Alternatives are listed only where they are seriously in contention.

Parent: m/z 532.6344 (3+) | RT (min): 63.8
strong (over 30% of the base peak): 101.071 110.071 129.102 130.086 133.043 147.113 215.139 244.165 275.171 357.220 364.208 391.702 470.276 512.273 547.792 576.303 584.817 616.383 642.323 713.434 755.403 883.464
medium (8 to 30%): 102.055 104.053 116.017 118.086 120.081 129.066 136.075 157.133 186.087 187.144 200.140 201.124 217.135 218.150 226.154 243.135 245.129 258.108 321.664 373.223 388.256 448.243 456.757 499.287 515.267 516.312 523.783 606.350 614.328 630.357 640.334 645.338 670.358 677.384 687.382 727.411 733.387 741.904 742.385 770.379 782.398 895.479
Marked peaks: y_1 = 147.113, y_2 = 244.165, y_5 = 616.383, y_6 = 713.434, y_6++ = 357.220, y_11++ = 677.384, y_12++ = 741.904, b_2 = 243.135, b_5 = 642.323, b_5++ = 321.664, b_6 = 755.403, b_7 = 883.464, y_1-H2O = 129.102, y_1-NH3 = 130.086, y_2-H2O = 226.154, y_12-NH3++ = 733.387, a_2 = 215.139, a_5 = 614.328, a_6 = 727.411, internal PFK = 373.223, internal PPFK = 470.276, immonium Q = 101.071, immonium E = 102.055, immonium F = 120.081
First choice: LENREIQPPFKPK
Confidence: very strong
PTMs: none | Calculated monoisotopic mass: 1594.8831 Da | Error: -1.1 ppm | Bond coverage: 8 of 12 | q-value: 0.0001 | Order not fixed by the main ion series: N3-E5, P9-K11

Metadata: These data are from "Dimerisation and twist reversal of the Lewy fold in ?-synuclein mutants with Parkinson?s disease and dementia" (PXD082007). The sample material stems from Homo sapiens. The enzyme used for digestion was trypsin. MS2 fragmentation method: HCD.